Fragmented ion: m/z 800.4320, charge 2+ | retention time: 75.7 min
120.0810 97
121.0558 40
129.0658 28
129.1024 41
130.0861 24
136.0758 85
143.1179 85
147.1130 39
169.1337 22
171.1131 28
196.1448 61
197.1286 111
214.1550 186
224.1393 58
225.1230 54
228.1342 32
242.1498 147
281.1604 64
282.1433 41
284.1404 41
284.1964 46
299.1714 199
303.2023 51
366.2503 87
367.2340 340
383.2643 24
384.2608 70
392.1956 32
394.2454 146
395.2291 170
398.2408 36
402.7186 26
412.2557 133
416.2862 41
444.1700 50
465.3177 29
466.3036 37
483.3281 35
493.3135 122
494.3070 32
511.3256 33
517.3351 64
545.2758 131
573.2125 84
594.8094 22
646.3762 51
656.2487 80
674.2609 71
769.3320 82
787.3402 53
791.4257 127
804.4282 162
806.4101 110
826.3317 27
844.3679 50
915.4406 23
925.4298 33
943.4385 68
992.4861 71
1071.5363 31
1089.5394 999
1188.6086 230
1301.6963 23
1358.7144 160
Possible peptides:
* QLGIVPWC(cam)ETIGVK [0.99]
Elemental formula: C73H118N18O20S
Calculated monoisotopic mass: 1598.8490 Da
Share of listed intensity explained: 80%
Organism: Segatella baroniae
Order taken from the database: Q1-L2, G12-V13
Fragment annotation: 129.1024 (y_1-18), 130.0861 (y_1-17), 143.1179 (int. LG-28), 147.1130 (y_1), 169.1337 (int. VP-28), 171.1131 (int. LG), 197.1286 (int. VP), 214.1550 (a_2), 224.1393 (b_2-18), 225.1230 (b_2-17), 242.1498 (b_2), 281.1604 (b_3-18), 282.1433 (b_3-17), 284.1404 (int. PW), 284.1964 (int. LGI), 299.1714 (b_3), 303.2023 (y_3), 367.2340 (int. GIVP), 383.2643 (int. LGIV), 384.2608 (a_4), 394.2454 (b_4-18), 395.2291 (b_4-17), 412.2557 (b_4), 416.2862 (y_4), 444.1700 (int. PWC(cam)), 483.3281 (a_5), 493.3135 (b_5-18), 511.3256 (b_5), 517.3351 (y_5), 545.2758 (y_9^2), 573.2125 (int. PWC(cam)E), 594.8094 (y_10^2), 646.3762 (y_6), 674.2609 (int. PWC(cam)ET), 787.3402 (int. PWC(cam)ETI), 791.4257 (prec-18^2), 806.4101 (y_7), 992.4861 (y_8), 1071.5363 (y_9-18), 1089.5394 (y_9), 1188.6086 (y_10), 1301.6963 (y_11), 1358.7144 (y_12)

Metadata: Derived from Segatella baroniae B14. The sample: strain: B14; material: cells; medium: M2-B. Proteins were digested with trypsin. The mass spectrometer used was Q Exactive HF, with HCD as the fragmentation method.